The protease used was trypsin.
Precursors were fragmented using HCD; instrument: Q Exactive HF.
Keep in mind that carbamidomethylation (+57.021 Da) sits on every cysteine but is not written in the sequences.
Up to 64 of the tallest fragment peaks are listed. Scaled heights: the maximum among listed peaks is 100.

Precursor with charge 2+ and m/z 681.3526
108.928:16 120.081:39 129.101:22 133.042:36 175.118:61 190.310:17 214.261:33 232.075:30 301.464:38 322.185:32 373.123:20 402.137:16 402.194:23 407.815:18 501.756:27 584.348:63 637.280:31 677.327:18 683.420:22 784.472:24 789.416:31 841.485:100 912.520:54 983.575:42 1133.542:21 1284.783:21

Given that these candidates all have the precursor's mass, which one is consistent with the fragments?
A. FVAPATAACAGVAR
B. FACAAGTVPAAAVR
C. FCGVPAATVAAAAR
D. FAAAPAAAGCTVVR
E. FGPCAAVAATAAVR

It is B, FACAAGTVPAAAVR.

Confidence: 99%
Fragment annotation: 175.118 [y1], 584.348 [y6], 683.420 [y7], 784.472 [y8], 841.485 [y9], 912.520 [y10], 983.575 [y11], 232.075 [int(AC)], 120.081 [immonium F], 133.042 [immonium C(cam)]